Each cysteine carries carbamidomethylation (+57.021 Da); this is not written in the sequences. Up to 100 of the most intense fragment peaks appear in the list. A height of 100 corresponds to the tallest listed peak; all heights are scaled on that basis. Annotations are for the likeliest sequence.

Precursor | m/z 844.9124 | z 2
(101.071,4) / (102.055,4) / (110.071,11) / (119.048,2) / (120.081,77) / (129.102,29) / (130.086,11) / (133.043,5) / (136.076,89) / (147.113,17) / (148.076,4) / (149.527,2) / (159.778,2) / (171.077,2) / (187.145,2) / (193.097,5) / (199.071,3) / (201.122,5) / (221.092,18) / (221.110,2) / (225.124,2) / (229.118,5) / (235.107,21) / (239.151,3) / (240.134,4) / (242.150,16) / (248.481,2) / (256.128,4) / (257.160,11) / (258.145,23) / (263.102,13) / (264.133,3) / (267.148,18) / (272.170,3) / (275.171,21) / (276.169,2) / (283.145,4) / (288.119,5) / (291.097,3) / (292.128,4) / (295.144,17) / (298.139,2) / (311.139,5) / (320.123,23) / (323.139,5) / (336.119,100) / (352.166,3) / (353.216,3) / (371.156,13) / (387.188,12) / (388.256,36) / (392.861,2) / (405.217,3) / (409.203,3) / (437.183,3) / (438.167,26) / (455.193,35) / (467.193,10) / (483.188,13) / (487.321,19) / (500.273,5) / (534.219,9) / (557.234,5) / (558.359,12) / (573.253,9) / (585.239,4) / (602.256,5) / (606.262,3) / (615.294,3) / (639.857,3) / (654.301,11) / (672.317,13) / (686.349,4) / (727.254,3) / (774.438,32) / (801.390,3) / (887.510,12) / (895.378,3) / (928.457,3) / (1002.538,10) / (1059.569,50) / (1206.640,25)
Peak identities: 147.113 [y1 +K] | 275.171 [y2 +Q] | 388.256 [y3 +I] | 487.321 [y4 +V] | 558.359 [y5 +A] | 774.438 [y7 +SE] | 887.510 [y8 +I] | 1002.538 [y9 +D] | 1059.569 [y10 +G] | 1206.640 [y11 +F] | 221.092 [b2 +YG] | 336.119 [b3 +D] | 483.188 [b4 +F] | 129.102 [y1-H2O] | 130.086 [y1-NH3] | 257.160 [y2-H2O] | 258.145 [y2-NH3] | 193.097 [a2] | 455.193 [a4] | 201.122 [internal-IS] | 229.118 [internal-DI] | 235.107 [internal-DF-CO] | 242.150 [internal-IQ] | 263.102 [internal-DF] | 267.148 [internal-FF-CO] | 288.119 [internal-SEA] | 295.144 [internal-FF] | 320.123 [internal-GDF] | 352.166 [internal-FFG] | 387.188 [internal-SEAV] | 467.193 [internal-GDFF] | 101.071 [immonium Q] | 102.055 [immonium E] | 120.081 [immonium F] | 136.076 [immonium Y]
Possible peptides:
1. YGDFFGDISEAVIQK [almost certain]
Mods: none
Calculated mass: 1687.8094 Da
Precursor error: +0.5 ppm
Explained intensity: 78%
Cleavages seen: 12 of 14

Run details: Organism(s): Homo sapiens. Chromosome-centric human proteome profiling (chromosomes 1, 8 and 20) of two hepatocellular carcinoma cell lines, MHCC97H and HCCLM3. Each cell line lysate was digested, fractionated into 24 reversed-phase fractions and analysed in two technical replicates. Experimental condition: run type: fraction series; strain: MHCC97H; material: cells; health: hepatocellular carcinoma; method: Q Exactive, data-dependent LC-MS/MS. MS/MS fragmentation: HCD.